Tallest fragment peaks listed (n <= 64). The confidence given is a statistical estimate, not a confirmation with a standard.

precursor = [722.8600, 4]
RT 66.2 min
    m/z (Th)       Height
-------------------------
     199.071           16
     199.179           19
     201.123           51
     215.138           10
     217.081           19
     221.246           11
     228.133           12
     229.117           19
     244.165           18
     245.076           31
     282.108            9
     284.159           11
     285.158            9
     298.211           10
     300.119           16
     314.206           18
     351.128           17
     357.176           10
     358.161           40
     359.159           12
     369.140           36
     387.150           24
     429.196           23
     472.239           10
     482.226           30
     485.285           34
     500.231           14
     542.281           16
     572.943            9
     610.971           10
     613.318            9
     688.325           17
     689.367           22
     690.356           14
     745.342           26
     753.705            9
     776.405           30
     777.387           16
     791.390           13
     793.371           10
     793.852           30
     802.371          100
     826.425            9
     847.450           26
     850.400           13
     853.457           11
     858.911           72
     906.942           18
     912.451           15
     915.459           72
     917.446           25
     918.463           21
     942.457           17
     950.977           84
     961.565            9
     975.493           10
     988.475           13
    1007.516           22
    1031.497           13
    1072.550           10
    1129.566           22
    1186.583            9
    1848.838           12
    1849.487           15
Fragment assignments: 802.37 y(14)(2+) | 950.98 b(18)(2+) | 915.46 y(16)(2+) | 858.91 y(15)(2+) | 201.12 int SL | 358.16 int LDE | 245.08 int DE | 793.85 y(14)-17(2+) | 745.34 y(13)(2+) | 387.15 b(4)-18 | 429.20 int DELA | 1007.52 y(18)(2+) | 689.37 y(5) | 1129.57 y(20)(2+) | 229.12 int LD | 217.08 b(2) | 314.21 int SLL | 906.94 y(16)-17(2+) | 688.33 y(12)(2+) | 942.46 b(18)-17(2+) | 300.12 b(3)-18 | 199.07 b(2)-18 | 500.23 b(5)-18 | 988.48 b(9) | 850.40 y(15)-17(2+) | 228.13 int IN | 793.37 y(14)-18(2+) | 298.21 int LAL | 613.32 b(6)-18 | 572.94 y(15)(3+)
Sequence: ESTSLLDELALINNGSDKGNQQEKER, probability 0.90
Precursor error: -1.7 ppm; Share of listed intensity explained: 62%; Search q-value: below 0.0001; Source protein: SEC14 domain and spectrin repeat-containing protein 1 (SESTD1, Q86VW0); Species: Homo sapiens; Precursor neutral mass: 2887.411 Da; Residues whose order the peaks leave open: E1-S2, T3-L6, D7-E8, G15-K18, G19-Q21, Q22-R26

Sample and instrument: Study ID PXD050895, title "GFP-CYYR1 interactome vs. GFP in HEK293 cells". The sample analysed here came from Homo sapiens. Recorded for this sample: strain: HEK293; material: cell lysate; extract: GFP-Trap affinity pull-down. Protease: trypsin. For these measurements the instrument was Q Exactive HF-X and fragmentation was done by HCD.